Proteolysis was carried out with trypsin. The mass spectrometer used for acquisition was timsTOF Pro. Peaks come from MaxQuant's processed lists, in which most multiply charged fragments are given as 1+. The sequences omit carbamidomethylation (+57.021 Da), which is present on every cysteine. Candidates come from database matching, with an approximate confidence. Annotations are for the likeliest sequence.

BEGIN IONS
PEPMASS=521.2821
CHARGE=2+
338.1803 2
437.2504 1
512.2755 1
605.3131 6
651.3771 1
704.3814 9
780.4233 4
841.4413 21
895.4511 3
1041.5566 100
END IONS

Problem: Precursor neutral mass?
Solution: Subtract 1.00728 from the m/z and multiply the result by 2: 1040.550 Da.

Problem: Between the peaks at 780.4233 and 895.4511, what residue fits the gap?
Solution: The gap equals 115.0278 and corresponds to aspartate (D), which has a residue mass of 115.0269.

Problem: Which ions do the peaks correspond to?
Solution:
  605.3131 y4
  704.3814 y5 +V
  841.4413 y6 +H
  338.1803 b3 +SIH
  437.2504 b4 +V
  651.3771 b5 +K[hydroxyisobutyryl]
  780.4233 b6 +E
  895.4511 b7 +D
  512.2755 precursor-H2O²⁺
  1041.5566 precursor

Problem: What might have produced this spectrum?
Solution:
1) SIHVK[hydroxyisobutyryl]EDK, probability 0.90

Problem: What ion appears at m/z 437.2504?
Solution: The peak at m/z 437.2504 belongs to b4, i.e. the first 4 residues (SIHV), charge 1+.

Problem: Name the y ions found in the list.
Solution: y4, y5 and y6.